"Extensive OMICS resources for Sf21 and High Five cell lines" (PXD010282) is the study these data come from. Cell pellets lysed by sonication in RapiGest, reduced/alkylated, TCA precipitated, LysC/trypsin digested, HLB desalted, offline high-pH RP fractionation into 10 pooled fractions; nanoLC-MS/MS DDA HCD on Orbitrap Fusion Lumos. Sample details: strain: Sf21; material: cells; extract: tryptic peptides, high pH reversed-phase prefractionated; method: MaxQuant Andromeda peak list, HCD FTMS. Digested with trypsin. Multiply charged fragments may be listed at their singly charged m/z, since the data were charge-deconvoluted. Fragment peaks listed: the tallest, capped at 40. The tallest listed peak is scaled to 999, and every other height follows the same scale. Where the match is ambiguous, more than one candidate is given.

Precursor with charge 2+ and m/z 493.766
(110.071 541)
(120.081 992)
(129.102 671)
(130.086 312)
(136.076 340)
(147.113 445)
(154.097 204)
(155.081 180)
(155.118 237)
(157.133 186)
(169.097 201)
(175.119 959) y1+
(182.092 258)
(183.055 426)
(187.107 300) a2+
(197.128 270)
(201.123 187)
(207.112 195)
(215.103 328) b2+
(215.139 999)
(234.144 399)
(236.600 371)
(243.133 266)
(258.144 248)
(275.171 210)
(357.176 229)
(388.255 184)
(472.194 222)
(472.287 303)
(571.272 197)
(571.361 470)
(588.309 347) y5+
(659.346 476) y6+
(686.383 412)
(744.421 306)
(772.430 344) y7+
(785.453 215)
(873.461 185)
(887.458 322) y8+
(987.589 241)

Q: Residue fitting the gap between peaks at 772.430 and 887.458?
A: For a gap of 115.028, the match is aspartate (D), with residue mass 115.027.

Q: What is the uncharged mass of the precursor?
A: A neutral mass of 985.517 Da follows from (m/z − 1.00728) × 2.

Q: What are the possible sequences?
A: VDLANEVAR
Confidence in the match: firm, 99%

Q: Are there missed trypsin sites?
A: Count: 0.